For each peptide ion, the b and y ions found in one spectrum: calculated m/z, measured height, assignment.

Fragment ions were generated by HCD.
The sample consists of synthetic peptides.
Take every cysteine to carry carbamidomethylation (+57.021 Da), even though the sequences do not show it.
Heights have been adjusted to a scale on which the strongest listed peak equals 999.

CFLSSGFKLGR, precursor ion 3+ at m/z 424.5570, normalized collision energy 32
175.12 <326> [y1]
232.14 <192> [y2]
237.16 <52> [y4++]
308.11 <112> [b2]
310.70 <67> [y5++]
339.21 <164> [y6++]
345.22 <519> [y3]
382.72 <383> [y7++]
426.24 <999> [y8++]
473.32 <323> [y4]
482.78 <395> [y9++]
556.32 <68> [y10++]
620.39 <141> [y5]
677.41 <257> [y6]
764.44 <348> [y7]
851.47 <596> [y8]

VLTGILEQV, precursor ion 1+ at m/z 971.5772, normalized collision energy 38
118.09 <68> [y1]
213.16 <901> [b2]
246.14 <217> [y2]
314.21 <223> [b3]
371.23 <999> [b4]
375.19 <30> [y3]
484.31 <395> [b5]

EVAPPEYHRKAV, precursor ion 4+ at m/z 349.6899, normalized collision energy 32
118.09 <156> [y1]
189.12 <96> [y2]
229.12 <184> [b2]
300.16 <124> [b3]
305.69 <213> [y5++]
317.22 <55> [y3]
366.20 <170> [y9+++]
387.22 <330> [y6++]
397.21 <59> [b4]
451.75 <237> [y7++]
473.32 <356> [y4]
500.27 <999> [y8++]
548.80 <188> [y9++]
610.38 <525> [y5]
773.44 <628> [y6]
902.48 <466> [y7]
999.54 <166> [y8]

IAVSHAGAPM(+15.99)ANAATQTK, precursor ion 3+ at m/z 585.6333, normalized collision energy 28
147.11 <147> [y1]
185.13 <304> [b2]
367.20 <91> [y7++]
402.71 <346> [y8++]
402.72 <346> [b9++]
476.23 <547> [y9++]
476.24 <547> [b10++]
477.27 <193> [y4]
511.76 <105> [b11++]
524.76 <999> [y10++]
548.30 <571> [y5]
560.28 <125> [y11++]
568.78 <160> [b12++]
604.30 <353> [b13++]
619.34 <448> [y6]
692.84 <125> [y14++]
707.38 <938> [b8]
733.38 <544> [y7]
736.35 <126> [y15++]
785.89 <435> [y16++]
804.42 <617> [y8]
804.44 <617> [b9]
821.40 <434> [y17++]
951.46 <167> [y9]
951.47 <167> [b10]

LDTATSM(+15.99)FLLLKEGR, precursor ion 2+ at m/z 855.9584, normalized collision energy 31
175.12 <435> [y1]
229.12 <646> [b2]
232.14 <789> [y2]
330.17 <643> [b3]
361.18 <631> [y3]
401.20 <105> [b4]
489.28 <999> [y4]
502.25 <120> [b5]
602.36 <959> [y5]
605.34 <239> [y10++]
655.86 <349> [y11++]
691.38 <225> [y12++]
715.45 <998> [y6]
741.90 <364> [y13++]
799.42 <183> [y14++]
828.53 <701> [y7]
883.39 <75> [b8]
975.60 <878> [y8]
996.47 <63> [b9]
1122.63 <246> [y9]
1209.67 <451> [y10]
1310.71 <399> [y11]
1381.75 <115> [y12]

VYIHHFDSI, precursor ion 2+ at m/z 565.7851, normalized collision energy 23
110.07 <17> [H immonium]
132.10 <111> [y1]
219.13 <372> [y2]
263.14 <634> [b2]
334.16 <60> [y3]
376.22 <55> [b3]
434.72 <273> [y7++]
456.72 <485> [b7++]
481.23 <32> [y4]
500.24 <999> [b8++]
513.28 <96> [b4]
516.25 <355> [y8++]
618.29 <207> [y5]
650.34 <185> [b5]
755.35 <426> [y6]
797.41 <187> [b6]
868.43 <944> [y7]
912.44 <398> [b7]
999.47 <163> [b8]
1031.49 <242> [y8]

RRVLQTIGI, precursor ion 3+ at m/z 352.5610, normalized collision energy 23
132.10 <138> [y1]
189.12 <168> [y2]
263.18 <9> [b4++]
327.21 <38> [b5++]
377.74 <373> [b6++]
434.28 <283> [b7++]
462.79 <999> [b8++]
754.47 <12> [b6]

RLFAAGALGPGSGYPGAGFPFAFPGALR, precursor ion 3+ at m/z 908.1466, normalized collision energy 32
175.12 <160> [y1]
257.16 <34> [y5++]
288.20 <29> [y2]
488.27 <157> [y9++]
513.31 <301> [y5]
559.34 <38> [b5]
578.32 <39> [b13++]
616.36 <35> [b6]
660.38 <150> [y6]
687.39 <150> [b7]
702.87 <240> [y14++]
731.42 <131> [y7]
800.48 <243> [b8]
857.50 <277> [b9]
878.49 <118> [y8]
975.54 <999> [y9]
1098.61 <59> [b12]
1122.61 <65> [y10]
1155.63 <230> [b13]
1179.63 <156> [y11]
1307.69 <56> [y13]
1318.69 <434> [b14]
1404.74 <356> [y14]
1600.82 <49> [b18]
1747.89 <53> [b19]

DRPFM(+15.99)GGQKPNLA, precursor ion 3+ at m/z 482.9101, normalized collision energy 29
203.14 <171> [y2]
258.63 <15> [b4++]
272.14 <304> [b2]
332.15 <424> [b5++]
360.66 <190> [b6++]
369.19 <39> [b3]
389.17 <83> [b7++]
414.23 <146> [y4]
516.26 <999> [b4]
542.33 <109> [y5]
565.77 <48> [b10++]
588.30 <24> [y11++]
622.80 <978> [b11++]
663.29 <150> [b5]
666.35 <59> [y12++]
679.34 <187> [b12++]
720.31 <58> [b6]
727.41 <63> [y7]
777.33 <57> [b7]
784.43 <296> [y8]
905.39 <256> [b8]
1033.49 <53> [b9]

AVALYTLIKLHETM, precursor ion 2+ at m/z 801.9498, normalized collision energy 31
150.06 <61> [y1]
171.11 <342> [b2]
242.15 <999> [b3]
251.11 <68> [y2]
355.23 <296> [b4]
380.15 <24> [y3]
492.78 <12> [y8++]
517.21 <200> [y4]
518.30 <63> [b5]
543.30 <33> [y9++]
612.38 <56> [b11++]
619.34 <61> [b6]
624.84 <106> [y10++]
630.29 <116> [y5]
676.90 <101> [b12++]
681.38 <93> [y11++]
716.90 <139> [y12++]
727.42 <49> [b13++]
758.39 <252> [y6]
766.43 <12> [y13++]
845.51 <42> [b8]
871.47 <224> [y7]
984.55 <151> [y8]
1085.60 <329> [y9]
1223.75 <22> [b11]
1248.67 <272> [y10]
1352.79 <9> [b12]
1361.75 <53> [y11]
1432.79 <54> [y12]

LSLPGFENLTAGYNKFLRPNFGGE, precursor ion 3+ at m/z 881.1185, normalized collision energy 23
148.06 <11> [y1]
201.12 <136> [b2]
205.08 <8> [y2]
262.10 <4> [y3]
314.21 <24> [b3]
409.17 <7> [y4]
411.26 <7> [b4]
468.28 <6> [b5]
518.76 <5> [y9++]
582.81 <8> [y10++]
615.35 <5> [b6]
620.27 <46> [y6]
639.83 <7> [y11++]
721.36 <9> [y12++]
744.39 <2> [b7]
749.88 <16> [y13++]
776.37 <36> [y7]
785.39 <19> [y14++]
835.92 <50> [y15++]
858.44 <5> [b8]
889.45 <31> [y8]
892.46 <23> [y16++]
949.48 <68> [y17++]
1011.54 <2> [b18++]
1014.00 <80> [y18++]
1036.52 <38> [y9]
1087.54 <60> [y19++]
1116.05 <139> [y20++]
1164.57 <999> [y21++]
1200.63 <4> [b12]
1221.12 <41> [y22++]
1247.65 <2> [b23++]
1264.63 <41> [y23++]
1278.66 <8> [y11]
1441.72 <3> [y12]
1498.74 <12> [y13]
1569.78 <8> [y14]
1670.83 <8> [y15]

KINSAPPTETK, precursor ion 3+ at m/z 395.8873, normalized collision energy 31
147.11 <120> [y1]
242.19 <36> [b2]
248.16 <409> [y2]
257.65 <7> [b5++]
288.16 <66> [y5++]
336.68 <362> [y6++]
356.23 <96> [b3]
377.20 <100> [y3]
443.26 <546> [b4]
478.25 <241> [y4]
514.30 <463> [b5]
575.30 <999> [y5]
611.35 <21> [b6]
672.36 <700> [y6]